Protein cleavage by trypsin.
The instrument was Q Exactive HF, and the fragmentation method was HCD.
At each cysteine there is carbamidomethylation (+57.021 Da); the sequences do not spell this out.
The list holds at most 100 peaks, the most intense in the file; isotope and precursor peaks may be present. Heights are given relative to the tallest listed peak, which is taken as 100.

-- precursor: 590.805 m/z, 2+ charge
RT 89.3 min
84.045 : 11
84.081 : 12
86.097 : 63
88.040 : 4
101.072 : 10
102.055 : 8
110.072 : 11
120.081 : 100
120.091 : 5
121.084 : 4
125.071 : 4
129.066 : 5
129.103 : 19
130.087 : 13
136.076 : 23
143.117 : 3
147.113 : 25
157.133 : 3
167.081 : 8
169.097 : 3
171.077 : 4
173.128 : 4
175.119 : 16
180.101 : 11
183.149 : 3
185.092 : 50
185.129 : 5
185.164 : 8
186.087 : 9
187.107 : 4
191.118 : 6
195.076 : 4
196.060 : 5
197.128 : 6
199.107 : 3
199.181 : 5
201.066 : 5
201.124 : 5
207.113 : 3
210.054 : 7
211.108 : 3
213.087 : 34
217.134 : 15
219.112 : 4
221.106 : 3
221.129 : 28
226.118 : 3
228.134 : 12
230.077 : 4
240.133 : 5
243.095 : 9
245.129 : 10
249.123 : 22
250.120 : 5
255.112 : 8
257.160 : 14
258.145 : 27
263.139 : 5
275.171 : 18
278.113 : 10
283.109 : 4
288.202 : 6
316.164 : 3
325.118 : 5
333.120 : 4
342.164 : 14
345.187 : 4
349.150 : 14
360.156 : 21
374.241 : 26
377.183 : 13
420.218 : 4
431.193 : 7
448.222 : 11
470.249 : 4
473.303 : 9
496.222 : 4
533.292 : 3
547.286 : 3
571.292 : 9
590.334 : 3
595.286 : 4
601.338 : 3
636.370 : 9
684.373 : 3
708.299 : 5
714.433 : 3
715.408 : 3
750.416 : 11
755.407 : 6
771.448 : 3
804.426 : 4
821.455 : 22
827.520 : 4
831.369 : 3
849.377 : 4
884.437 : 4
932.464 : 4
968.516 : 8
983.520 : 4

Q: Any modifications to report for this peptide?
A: No reportable modification.

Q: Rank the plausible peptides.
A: DPFANYVVQK
Match probability: 0.99

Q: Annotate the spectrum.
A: 84.05 (imm. Q-17), 84.08 (imm. K-17), 88.04 (a1), 101.07 (imm. Q), 120.08 (imm. F), 121.08 (imm. F 13C), 129.10 (y1-18), 130.09 (y1-17), 136.08 (imm. Y), 147.11 (y1), 185.09 (a2), 186.09 (internal-AN), 191.12 (internal-FA-28), 195.08 (b2-18), 213.09 (b2), 217.13 (internal-PF-28), 219.11 (internal-FA), 228.13 (internal-VQ), 245.13 (internal-PF), 250.12 (internal-NY-28), 257.16 (y2-18), 258.15 (y2-17), 263.14 (internal-YV), 275.17 (y2), 278.11 (internal-NY), 316.16 (internal-PFA), 349.15 (internal-ANY), 360.16 (b3), 374.24 (y3), 377.18 (internal-NYV), 431.19 (b4), 448.22 (internal-ANYV), 473.30 (y4), 496.22 (internal-FANY), 533.29 (y9(2+)), 636.37 (y5), 708.30 (b6), 750.42 (y6), 804.43 (y7-17), 821.46 (y7), 968.52 (y8)